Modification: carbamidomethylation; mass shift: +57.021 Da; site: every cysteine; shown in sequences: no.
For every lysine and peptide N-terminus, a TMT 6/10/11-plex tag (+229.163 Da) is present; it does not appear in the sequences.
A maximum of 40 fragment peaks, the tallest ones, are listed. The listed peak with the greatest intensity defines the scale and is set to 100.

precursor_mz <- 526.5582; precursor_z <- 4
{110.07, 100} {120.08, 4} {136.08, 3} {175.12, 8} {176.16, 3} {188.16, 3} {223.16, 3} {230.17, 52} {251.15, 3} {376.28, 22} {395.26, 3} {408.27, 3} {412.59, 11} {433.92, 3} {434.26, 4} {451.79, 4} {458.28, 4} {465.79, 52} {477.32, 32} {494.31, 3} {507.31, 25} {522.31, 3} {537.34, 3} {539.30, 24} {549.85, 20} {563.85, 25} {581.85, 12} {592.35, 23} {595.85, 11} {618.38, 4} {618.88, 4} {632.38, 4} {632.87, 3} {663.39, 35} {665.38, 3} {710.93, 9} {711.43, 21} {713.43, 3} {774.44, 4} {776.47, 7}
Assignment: IDKDM(ox)IHIADTK
Probability: 99%
Alternative assignments: -
Error: +1.1 ppm; Backbone bonds with an ion: 10 of 11; From protein: Eukaryotic translation initiation factor 3 subunit L (Eif3l, Q8QZY1); Location: 523-534; Observed mass: 2102.204 Da; Cleavage: one end was not made by the enzyme
Fragment annotation:
110.07  immonium H
223.16  internal IH-CO
230.17  cleaved tag
251.15  internal IH
376.28  y1
408.27  b3²⁺
458.28  b2
465.79  b4²⁺
477.32  y2
539.30  b5²⁺
592.35  y3
595.85  b6²⁺
663.39  y4
776.47  y5

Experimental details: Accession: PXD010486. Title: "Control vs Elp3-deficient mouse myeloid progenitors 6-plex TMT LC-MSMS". The sample analysed here came from Mus musculus. Recorded for this sample: material: bone marrow myeloid progenitor cells (Lineage- Sca1- Kit+); genotypes mixed: control (Elp3 floxed) and Elp3-deficient (Elp3 floxed vav-iCre), 3 each. enzyme=trypsin. Data were collected on Q Exactive.